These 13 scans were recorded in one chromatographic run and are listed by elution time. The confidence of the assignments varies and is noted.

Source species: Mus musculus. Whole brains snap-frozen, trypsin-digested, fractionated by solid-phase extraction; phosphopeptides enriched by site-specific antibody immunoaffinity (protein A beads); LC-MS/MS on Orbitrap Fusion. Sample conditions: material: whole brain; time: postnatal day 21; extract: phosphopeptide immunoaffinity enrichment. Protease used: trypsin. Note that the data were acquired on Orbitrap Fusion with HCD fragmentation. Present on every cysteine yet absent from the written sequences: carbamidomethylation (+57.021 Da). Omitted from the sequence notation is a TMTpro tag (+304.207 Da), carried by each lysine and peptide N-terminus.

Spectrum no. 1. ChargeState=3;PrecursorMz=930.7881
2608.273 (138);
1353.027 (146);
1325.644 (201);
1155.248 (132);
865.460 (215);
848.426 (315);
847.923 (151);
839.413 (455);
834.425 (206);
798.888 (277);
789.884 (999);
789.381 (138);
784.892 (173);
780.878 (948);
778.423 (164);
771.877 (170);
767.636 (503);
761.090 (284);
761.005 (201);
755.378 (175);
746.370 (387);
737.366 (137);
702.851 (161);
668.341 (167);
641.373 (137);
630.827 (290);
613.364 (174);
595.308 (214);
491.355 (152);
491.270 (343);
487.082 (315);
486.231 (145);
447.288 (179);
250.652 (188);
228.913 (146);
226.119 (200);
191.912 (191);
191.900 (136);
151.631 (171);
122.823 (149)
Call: no confident match
Precursor neutral mass: 2789.342 Da

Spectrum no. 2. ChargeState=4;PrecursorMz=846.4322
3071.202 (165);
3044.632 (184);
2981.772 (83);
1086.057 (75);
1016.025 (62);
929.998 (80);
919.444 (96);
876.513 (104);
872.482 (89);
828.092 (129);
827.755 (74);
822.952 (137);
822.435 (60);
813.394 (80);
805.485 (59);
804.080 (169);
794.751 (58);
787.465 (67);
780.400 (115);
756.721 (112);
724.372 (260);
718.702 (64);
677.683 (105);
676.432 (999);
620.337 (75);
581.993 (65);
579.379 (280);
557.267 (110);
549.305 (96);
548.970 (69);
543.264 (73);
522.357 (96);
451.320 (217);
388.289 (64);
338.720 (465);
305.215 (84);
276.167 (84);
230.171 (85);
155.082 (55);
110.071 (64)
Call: ANGQEN(deam)GHVKVNGDAS(ph)PAAAEPGAK (low, 60%); AN(deam)GQENGHVKVNGDAS(ph)PAAAEPGAK (very low, 30%)
Precursor neutral mass: 3381.700 Da
Peak assignments, assuming the first: 110.071 -> imm(H); 155.082 -> int. PG; 305.215 -> cleaved tag; 338.720 -> y4++; 451.320 -> y1+; 522.357 -> y2+; 548.970 -> b10+++; 549.305 -> b10+++ M+1; 557.267 -> b8++; 579.379 -> y3+; 581.993 -> b11+++; 676.432 -> y4+; 787.465 -> y5-H2O+; 822.952 -> b10++; 872.482 -> b11++; 876.513 -> y6+; 919.444 -> b6+

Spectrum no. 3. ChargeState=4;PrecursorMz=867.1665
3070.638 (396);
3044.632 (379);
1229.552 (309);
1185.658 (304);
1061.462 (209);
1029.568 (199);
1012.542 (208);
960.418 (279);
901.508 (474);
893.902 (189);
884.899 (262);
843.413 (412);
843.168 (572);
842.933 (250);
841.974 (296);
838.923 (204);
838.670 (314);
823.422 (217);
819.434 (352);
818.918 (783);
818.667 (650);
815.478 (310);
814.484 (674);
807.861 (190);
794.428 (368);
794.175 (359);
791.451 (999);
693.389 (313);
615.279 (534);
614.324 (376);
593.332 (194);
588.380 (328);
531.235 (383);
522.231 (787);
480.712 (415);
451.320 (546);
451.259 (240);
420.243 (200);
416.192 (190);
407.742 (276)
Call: DGHGCETVS(ph)PSNSATPVSLGVQSPEHK (very high, 98%)
Chemical formula: C130[13C]14H232N37[15N]4O53PS
Precursor error: -4.6 ppm
Precursor neutral mass: 3464.637 Da
Residues whose order the peaks leave open: G2-H3, G4-C5, V8-A14, P16-V17, S18-L19, G20-V21, P24-E25
Peak assignments: 407.742 -> y4++; 416.192 -> b5++; 420.243 -> b1+; 451.259 -> y5++; 451.320 -> y1+; 480.712 -> b6++; 522.231 -> b7-H2O++; 531.235 -> b7++; 588.380 -> y2+; 593.332 -> y8++; 614.324 -> b3+; 615.279 -> b9-H3PO4++; 693.389 -> y10++; 791.451 -> y12++; 807.861 -> b13-H3PO4++; 841.974 -> y13++; 893.902 -> b15-H3PO4++; 901.508 -> y5+; 960.418 -> b6+; 1012.542 -> y6-NH3+; 1029.568 -> y6+; 1061.462 -> b7+; 1185.658 -> y8+; 1229.552 -> b9-H3PO4+

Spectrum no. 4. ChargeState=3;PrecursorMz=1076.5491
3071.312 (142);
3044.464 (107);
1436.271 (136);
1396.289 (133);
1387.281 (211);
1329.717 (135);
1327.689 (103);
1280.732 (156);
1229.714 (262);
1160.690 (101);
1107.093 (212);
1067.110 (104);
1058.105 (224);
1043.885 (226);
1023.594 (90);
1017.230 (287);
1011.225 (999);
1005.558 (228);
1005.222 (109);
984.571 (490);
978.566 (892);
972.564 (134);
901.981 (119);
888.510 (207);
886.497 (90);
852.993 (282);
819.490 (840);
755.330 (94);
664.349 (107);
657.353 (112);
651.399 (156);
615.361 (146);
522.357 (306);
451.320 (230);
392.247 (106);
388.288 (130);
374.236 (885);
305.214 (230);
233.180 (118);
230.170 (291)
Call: S(ph)PGEAKS(ph)PSEAKS(ph)PAEAK (high, 95%)
Chemical formula: C106[13C]28H226N25[15N]8O50P3
Precursor error: +5.7 ppm
Precursor neutral mass: 3226.625 Da
Residues whose order the peaks leave open: S1-E4, A5-S7, P8-S13, P14-A15
Peak assignments: 305.214 -> cleaved tag; 451.320 -> y1+; 522.357 -> y2+; 651.399 -> y3+; 657.353 -> b4-H3PO4+; 664.349 -> b7-H3PO4++; 755.330 -> b4+; 819.490 -> y5+; 852.993 -> y11-H3PO4++; 888.510 -> y6-H3PO4+; 901.981 -> y11++; 1043.885 -> parent-H3PO4+++; 1160.690 -> b6-H3PO4+; 1327.689 -> b7-H3PO4+; 1329.717 -> y17-H3PO4++

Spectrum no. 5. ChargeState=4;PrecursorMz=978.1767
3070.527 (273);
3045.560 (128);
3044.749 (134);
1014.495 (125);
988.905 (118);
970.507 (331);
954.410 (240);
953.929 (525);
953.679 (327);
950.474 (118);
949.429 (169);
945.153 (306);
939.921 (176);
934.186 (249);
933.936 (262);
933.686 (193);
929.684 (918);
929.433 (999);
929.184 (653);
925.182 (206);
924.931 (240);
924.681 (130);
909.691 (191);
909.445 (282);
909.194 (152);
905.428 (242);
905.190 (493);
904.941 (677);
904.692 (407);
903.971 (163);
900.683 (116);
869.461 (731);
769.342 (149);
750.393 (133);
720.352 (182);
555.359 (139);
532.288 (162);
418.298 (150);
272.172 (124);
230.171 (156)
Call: LHHYDERS(ph)DGES(ph)DS(ph)PEKEAEFAPYPR (moderate, 80%)
Precursor neutral mass: 3908.678 Da
Peak assignments: 272.172 -> y2+; 418.298 -> b1+; 532.288 -> y4+; 555.359 -> b2+; 720.352 -> b9-H3PO4++; 750.393 -> y6+; 769.342 -> b9++; 869.461 -> y12++; 903.971 -> y13-H3PO4++; 950.474 -> y8+; 953.679 -> parent-H3PO4++++; 953.929 -> parent-H3PO4++++ M+1; 970.507 -> b5+

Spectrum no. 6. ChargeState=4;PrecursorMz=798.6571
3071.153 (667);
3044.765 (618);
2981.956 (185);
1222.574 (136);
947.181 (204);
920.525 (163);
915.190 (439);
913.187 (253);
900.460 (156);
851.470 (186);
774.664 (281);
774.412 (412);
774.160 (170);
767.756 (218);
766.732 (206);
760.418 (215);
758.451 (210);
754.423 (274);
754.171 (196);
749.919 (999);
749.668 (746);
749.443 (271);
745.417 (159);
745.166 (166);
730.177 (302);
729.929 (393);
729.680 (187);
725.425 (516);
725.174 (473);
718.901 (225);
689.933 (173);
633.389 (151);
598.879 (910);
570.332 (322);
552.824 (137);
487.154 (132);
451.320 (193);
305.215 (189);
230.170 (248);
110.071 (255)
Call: AKESDLS(ph)DT(ph)LS(ph)PSKEK (moderate, 80%)
Precursor neutral mass: 3190.599 Da
Peak assignments: 305.215 -> cleaved tag; 451.320 -> y1+; 570.332 -> b5++; 598.879 -> y5++; 633.389 -> y6-H3PO4++; 689.933 -> y7-H3PO4++; 718.901 -> b8-H3PO4++; 774.160 -> parent-H3PO4++++; 774.412 -> parent-H3PO4++++ M+1; 774.664 -> parent-H3PO4++++ M+2

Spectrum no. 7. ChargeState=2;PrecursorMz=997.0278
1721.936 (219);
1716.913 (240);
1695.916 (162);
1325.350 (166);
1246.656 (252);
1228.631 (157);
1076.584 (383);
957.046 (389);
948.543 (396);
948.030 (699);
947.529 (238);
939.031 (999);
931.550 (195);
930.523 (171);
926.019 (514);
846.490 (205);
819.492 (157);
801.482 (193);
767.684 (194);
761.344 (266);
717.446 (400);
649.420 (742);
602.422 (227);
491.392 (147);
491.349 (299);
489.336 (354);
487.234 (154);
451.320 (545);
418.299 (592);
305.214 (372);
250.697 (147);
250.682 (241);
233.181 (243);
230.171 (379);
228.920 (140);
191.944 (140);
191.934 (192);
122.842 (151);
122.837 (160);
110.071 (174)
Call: LALDETETS(ph)PTK (high, 95%)
Chemical formula: C71[13C]14H144N15[15N]4O32P
Precursor error: +4.9 ppm
Precursor neutral mass: 1992.041 Da
Residues whose order the peaks leave open: T8-S9, P10-T11
Peak assignments: 305.214 -> cleaved tag; 418.299 -> b1+; 451.320 -> y1+; 489.336 -> b2+; 602.422 -> b3+; 649.420 -> y3+; 717.446 -> b4+; 819.492 -> y5-H3PO4+; 846.490 -> b5+; 947.529 -> b6+; 948.030 -> parent-H3PO4++; 1076.584 -> b7+; 1246.656 -> b9-H3PO4+

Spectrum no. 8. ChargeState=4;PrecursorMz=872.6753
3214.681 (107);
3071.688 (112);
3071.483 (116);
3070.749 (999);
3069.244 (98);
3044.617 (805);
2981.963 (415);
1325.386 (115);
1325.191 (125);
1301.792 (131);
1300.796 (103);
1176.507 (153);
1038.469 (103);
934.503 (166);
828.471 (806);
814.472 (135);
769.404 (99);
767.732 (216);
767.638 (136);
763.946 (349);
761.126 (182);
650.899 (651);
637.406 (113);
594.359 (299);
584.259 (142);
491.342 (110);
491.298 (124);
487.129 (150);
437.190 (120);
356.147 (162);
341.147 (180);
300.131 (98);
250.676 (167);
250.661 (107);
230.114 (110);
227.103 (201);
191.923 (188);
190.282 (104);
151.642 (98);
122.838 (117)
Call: TRPTILGSGLPEEPDQSLSS(ph)PEEVFHSGH (low, 55%); TRPTILGSGLPEEPDQS(ph)LSSPEEVFHSGH (very low, 15%); TRPTILGSGLPEEPDQSLS(ph)SPEEVFHSGH (very low, 15%)
Precursor neutral mass: 3486.672 Da
Peak assignments, assuming the first: 300.131 -> y3+; 341.147 -> int. PDQ; 356.147 -> int. PEE; 437.190 -> y4+; 584.259 -> y5+; 594.359 -> b9++; 650.899 -> b10++; 763.946 -> b12++; 828.471 -> b13++; 934.503 -> b15++; 1038.469 -> y9+; 1300.796 -> b10+; 1301.792 -> b10+ M+1

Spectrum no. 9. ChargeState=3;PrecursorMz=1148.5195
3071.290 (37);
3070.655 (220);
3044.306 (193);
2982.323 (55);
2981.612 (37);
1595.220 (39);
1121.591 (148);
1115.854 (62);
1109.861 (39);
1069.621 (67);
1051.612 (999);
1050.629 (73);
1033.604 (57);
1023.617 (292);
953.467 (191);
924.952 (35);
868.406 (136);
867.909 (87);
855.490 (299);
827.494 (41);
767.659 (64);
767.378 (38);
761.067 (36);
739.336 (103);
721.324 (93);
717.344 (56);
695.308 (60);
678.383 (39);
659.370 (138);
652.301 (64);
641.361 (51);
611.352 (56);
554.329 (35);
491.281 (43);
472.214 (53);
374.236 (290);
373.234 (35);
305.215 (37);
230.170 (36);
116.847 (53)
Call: RGGPGPGMMCGAVSDLLS(ph)DTEEDDKC via the M+1 peak (very low, 35%); RGGPGPGMMCGAVSDLLSDT(ph)EEDDKC via the M+1 peak (very low, 20%)
Precursor neutral mass: 3442.537 Da (M+1 peak)
Peak assignments, assuming the first: 305.215 -> cleaved tag; 611.352 -> y2+; 717.344 -> b12++; 867.909 -> b15++; 868.406 -> b15++ M+1

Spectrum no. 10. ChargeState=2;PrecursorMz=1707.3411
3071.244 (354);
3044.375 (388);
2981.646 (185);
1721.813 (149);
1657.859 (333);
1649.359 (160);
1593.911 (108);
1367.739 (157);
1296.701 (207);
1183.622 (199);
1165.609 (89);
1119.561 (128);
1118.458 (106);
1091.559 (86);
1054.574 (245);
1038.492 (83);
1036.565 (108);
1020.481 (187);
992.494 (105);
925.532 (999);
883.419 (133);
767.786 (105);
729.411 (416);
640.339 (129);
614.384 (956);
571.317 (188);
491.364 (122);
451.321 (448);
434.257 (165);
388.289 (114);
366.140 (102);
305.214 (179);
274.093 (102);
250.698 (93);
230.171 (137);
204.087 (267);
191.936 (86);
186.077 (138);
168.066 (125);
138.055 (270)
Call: EHS(ph)NEHVTESVADLLALEEPVDYK via the M+1 peak (very high, 99%)
Chemical formula: C134[13C]14H233N32[15N]4O53P
Precursor neutral mass: 3412.668 Da (M+1 peak)
Residues whose order the peaks leave open: S3-H6, V7-D13, P20-V21
Peak assignments: 305.214 -> cleaved tag; 434.257 -> b1+; 451.321 -> y1+; 571.317 -> b2+; 614.384 -> y2+; 640.339 -> b3-H3PO4+; 729.411 -> y3+; 883.419 -> b5-H3PO4+; 925.532 -> y5+; 1020.481 -> b6-H3PO4+; 1036.565 -> y6-H2O+; 1054.574 -> y6+; 1118.458 -> b6+; 1119.561 -> b7-H3PO4+; 1165.609 -> y7-H2O+; 1183.622 -> y7+; 1296.701 -> y8+; 1367.739 -> y9+; 1593.911 -> y11+; 1657.859 -> parent-H3PO4++; 1721.813 -> b13-H3PO4+

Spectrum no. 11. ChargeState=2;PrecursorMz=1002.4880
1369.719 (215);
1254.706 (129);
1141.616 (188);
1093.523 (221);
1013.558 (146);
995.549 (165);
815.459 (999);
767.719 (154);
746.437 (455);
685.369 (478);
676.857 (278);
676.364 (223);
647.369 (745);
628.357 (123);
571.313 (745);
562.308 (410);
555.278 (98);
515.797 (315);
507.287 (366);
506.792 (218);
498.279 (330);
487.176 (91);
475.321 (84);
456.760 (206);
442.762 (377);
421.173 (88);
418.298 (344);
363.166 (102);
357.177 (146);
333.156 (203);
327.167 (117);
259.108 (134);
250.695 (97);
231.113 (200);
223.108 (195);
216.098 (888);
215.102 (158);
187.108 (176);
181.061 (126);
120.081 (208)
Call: LGGDVS(ph)PTQIDVSQFG (very high, 99%)
Chemical formula: C78[13C]7H136N19[15N]2O32P
Precursor error: +2.0 ppm
Precursor neutral mass: 2002.961 Da
Residues whose order the peaks leave open: G3-D4, S6-Q14, F15-G16
Peak assignments: 120.081 -> imm(F); 223.108 -> y2+; 327.167 -> int. PTQ; 333.156 -> y3-H2O+; 357.177 -> int. QID; 363.166 -> int. SQF; 418.298 -> b1+; 421.173 -> y4-NH3+; 475.321 -> b2+; 555.278 -> int. PTQID; 647.369 -> b4+; 746.437 -> b5+; 815.459 -> b6-H3PO4+; 1013.558 -> b8-H3PO4+; 1093.523 -> b8-H2O+; 1141.616 -> b9-H3PO4+; 1254.706 -> b10-H3PO4+; 1369.719 -> b11-H3PO4+

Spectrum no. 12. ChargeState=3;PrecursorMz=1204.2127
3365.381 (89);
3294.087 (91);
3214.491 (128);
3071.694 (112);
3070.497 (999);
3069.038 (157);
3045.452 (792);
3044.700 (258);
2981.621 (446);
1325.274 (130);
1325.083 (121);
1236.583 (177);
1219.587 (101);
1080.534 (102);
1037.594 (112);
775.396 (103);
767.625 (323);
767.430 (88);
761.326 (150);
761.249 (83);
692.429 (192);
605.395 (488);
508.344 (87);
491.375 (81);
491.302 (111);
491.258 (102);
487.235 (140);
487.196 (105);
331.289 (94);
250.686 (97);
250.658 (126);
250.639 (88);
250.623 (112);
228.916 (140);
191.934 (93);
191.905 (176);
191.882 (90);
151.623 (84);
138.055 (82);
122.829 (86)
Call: GYSYFTGSS(ph)PPLS(ph)PSTPSES(ph)PTFSPGK (very low, 35%); GYSYFTGSS(ph)PPLS(ph)PST(ph)PSESPTFSPGK (very low, 20%); GYSYFTGS(ph)SPPLS(ph)PSTPSES(ph)PTFSPGK (very low, 10%); GYSYFTGSS(ph)PPLS(ph)PSTPS(ph)ESPTFSPGK (very low, 10%)
Precursor neutral mass: 3609.616 Da
Peak assignments, assuming the first: 508.344 -> y2+; 605.395 -> y3+; 692.429 -> y4+; 775.396 -> b4+; 1037.594 -> y7+; 1080.534 -> b7+; 1236.583 -> b9-H3PO4+

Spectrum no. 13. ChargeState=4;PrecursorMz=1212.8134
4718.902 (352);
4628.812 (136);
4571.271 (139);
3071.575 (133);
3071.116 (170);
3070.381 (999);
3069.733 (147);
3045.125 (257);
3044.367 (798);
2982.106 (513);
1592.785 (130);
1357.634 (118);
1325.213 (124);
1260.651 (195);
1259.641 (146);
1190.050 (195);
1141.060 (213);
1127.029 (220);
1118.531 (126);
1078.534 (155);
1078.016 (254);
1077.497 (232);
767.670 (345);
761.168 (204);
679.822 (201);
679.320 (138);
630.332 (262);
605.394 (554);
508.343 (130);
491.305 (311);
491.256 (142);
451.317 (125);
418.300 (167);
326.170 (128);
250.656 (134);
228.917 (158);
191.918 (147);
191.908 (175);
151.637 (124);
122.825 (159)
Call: IES(ph)DEEEDFENKVGS(ph)PLDYSLVDLPSTNGQS(ph)PGK (low, 40%)
Precursor neutral mass: 4847.224 Da
Peak assignments: 418.300 -> b1+; 451.317 -> y1+; 508.343 -> y2+; 605.394 -> y3+; 1077.497 -> b12++; 1118.531 -> b7-H3PO4+; 1127.029 -> b13++; 1190.050 -> b15-H3PO4++